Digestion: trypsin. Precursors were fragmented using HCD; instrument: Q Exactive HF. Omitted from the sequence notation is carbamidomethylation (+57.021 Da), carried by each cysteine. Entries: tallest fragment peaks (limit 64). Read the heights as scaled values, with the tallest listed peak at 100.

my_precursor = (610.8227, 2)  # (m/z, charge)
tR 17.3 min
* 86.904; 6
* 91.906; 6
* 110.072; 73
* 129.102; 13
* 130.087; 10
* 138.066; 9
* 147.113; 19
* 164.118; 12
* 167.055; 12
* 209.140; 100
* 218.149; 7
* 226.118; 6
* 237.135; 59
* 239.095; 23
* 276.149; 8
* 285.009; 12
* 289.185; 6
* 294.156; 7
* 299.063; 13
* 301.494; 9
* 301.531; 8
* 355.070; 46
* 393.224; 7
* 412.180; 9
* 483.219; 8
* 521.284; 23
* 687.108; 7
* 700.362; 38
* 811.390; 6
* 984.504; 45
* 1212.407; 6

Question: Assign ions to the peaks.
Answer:
- 147.113: y1
- 218.149: y2
- 289.185: y3
- 700.362: y7
- 984.504: y10
- 237.135: b2
- 294.156: b3
- 393.224: b4
- 521.284: b5
- 129.102: y1-18
- 130.087: y1-17
- 811.390: y8-17
- 276.149: b3-18
- 209.140: a2
- 226.118: QP internal
- 412.180: PQGE internal
- 483.219: PQGEA internal
- 110.072: Imm-H

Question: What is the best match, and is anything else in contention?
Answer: HVGVQPQGEAAK (prob. 99%)

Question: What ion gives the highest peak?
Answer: The ion observed at m/z 209.140 is a2. It represents the first 2 residues (HV), charge 1+, minus CO.

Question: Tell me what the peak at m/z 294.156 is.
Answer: The ion b3 accounts for m/z 294.156: the first 3 residues (HVG), charge 1+.